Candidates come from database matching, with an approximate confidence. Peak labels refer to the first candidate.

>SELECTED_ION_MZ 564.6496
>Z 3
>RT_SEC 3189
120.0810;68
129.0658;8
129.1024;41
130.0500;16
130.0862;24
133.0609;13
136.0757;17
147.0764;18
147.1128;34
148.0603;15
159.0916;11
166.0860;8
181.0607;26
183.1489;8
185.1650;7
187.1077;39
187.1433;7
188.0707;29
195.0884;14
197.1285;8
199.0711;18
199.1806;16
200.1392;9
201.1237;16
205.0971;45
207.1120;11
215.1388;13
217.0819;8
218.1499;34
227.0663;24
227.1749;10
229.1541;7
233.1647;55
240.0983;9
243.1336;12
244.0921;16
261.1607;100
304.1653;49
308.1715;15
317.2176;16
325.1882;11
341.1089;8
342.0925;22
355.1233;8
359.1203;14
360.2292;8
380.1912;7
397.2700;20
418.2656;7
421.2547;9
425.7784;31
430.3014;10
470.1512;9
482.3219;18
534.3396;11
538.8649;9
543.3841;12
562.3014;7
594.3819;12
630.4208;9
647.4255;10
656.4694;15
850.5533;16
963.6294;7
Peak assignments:
ion	m/z
y1 +K	147.1128
y2 +A	218.1499
y3 +V	317.2176
y4 +L	430.3014
y5 +L	543.3841
y6 +L	656.4694
y7^2+ +H	397.2700
y8 +G	850.5533
y8^2+	425.7784
y9 +L	963.6294
y9^2+	482.3219
y10^2+ +L	538.8649
y1-H2O	129.1024
y1-NH3	130.0862
y2-H2O	200.1392
y2-NH3	201.1237
y11-NH3^2+	594.3819
b2-H2O	227.0663
b3-H2O	342.0925
b4-H2O	470.1512
a2	217.0819
internal-LGH	308.1715
internal-DDQ	359.1203
internal-LLGH	421.2547
Match: EDDQQLLGHLLLVAK - 0.99
Formula: C75H126N20O24 | Theoretical neutral mass: 1690.9254 Da | Matched intensity: 36% | Bonds covered: 10 of 14 | Protein: Adenosine 5'-monophosphoramidase HINT2 (Hint2, Q9D0S9) | Protein positions: 105-119 | Organism: Mus musculus

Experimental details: Material from Mus musculus was analysed. Experimental condition: material: kidney mitochondrial membranes; genotype: Ndufs4 knockout (-/-); health: Leigh syndrome model; time: age 4-5 weeks. Digestion was done with trypsin. Fragmentation was carried out by HCD, with Q Exactive HF as the instrument.